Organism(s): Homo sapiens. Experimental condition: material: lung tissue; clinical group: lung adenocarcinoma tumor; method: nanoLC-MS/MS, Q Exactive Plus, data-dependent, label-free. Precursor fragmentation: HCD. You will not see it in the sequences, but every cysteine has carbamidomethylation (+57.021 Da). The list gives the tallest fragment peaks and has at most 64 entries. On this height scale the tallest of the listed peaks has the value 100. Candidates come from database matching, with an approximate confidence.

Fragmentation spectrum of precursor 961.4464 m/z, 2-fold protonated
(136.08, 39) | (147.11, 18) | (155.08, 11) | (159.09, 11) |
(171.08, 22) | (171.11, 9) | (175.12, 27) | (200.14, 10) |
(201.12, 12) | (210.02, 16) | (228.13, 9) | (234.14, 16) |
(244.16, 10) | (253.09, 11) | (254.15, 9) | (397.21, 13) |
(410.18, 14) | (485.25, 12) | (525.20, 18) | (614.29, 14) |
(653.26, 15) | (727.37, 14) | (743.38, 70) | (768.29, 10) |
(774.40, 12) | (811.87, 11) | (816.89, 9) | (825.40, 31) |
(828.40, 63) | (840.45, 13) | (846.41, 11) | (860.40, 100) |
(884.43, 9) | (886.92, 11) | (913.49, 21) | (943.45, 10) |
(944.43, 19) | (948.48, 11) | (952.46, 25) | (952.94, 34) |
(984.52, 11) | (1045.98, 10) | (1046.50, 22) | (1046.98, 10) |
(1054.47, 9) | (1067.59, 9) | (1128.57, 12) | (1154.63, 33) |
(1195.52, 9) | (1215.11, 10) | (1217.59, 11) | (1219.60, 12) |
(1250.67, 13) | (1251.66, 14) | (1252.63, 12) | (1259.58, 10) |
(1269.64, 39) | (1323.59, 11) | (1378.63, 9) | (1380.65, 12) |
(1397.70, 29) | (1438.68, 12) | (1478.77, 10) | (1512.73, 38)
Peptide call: NSAHDQN[Deamidated]SNLLIEYFR
ID confidence: fairly high
Chemical formula: C83H124N24O29
Monoisotopic mass: 1920.8966 Da
Backbone bonds with an ion: 11 of 15
Measured neutral mass: 1920.878 Da
Peaks accounted for:
(136.08, 39) [imm(Y)] | (147.11, 18) [n/a] | (155.08, 11) [n/a] | (159.09, 11) [n/a] |
(171.08, 22) [n/a] | (171.11, 9) [n/a] | (175.12, 27) [y1] | (200.14, 10) [n/a] |
(201.12, 12) [n/a] | (210.02, 16) [n/a] | (228.13, 9) [n/a] | (234.14, 16) [n/a] |
(244.16, 10) [n/a] | (253.09, 11) [n/a] | (254.15, 9) [n/a] | (397.21, 13) [n/a] |
(410.18, 14) [b4] | (485.25, 12) [y3] | (525.20, 18) [b5] | (614.29, 14) [y4] |
(653.26, 15) [b6] | (727.37, 14) [y5] | (743.38, 70) [n/a] | (768.29, 10) [b7] |
(774.40, 12) [n/a] | (811.87, 11) [n/a] | (816.89, 9) [y13-NH3 2+] | (825.40, 31) [y13 2+] |
(828.40, 63) [n/a] | (840.45, 13) [y6] | (846.41, 11) [n/a] | (860.40, 100) [n/a] |
(884.43, 9) [n/a] | (886.92, 11) [n/a] | (913.49, 21) [n/a] | (943.45, 10) [n/a] |
(944.43, 19) [n/a] | (948.48, 11) [n/a] | (952.46, 25) [p-H2O 2+] | (952.94, 34) [p-NH3 2+] |
(984.52, 11) [n/a] | (1045.98, 10) [n/a] | (1046.50, 22) [n/a] | (1046.98, 10) [n/a] |
(1054.47, 9) [n/a] | (1067.59, 9) [y8] | (1128.57, 12) [n/a] | (1154.63, 33) [y9] |
(1195.52, 9) [b11] | (1215.11, 10) [n/a] | (1217.59, 11) [n/a] | (1219.60, 12) [n/a] |
(1250.67, 13) [n/a] | (1251.66, 14) [n/a] | (1252.63, 12) [y10-NH3] | (1259.58, 10) [n/a] |
(1269.64, 39) [y10] | (1323.59, 11) [n/a] | (1378.63, 9) [n/a] | (1380.65, 12) [y11-NH3] |
(1397.70, 29) [y11] | (1438.68, 12) [n/a] | (1478.77, 10) [n/a] | (1512.73, 38) [y12]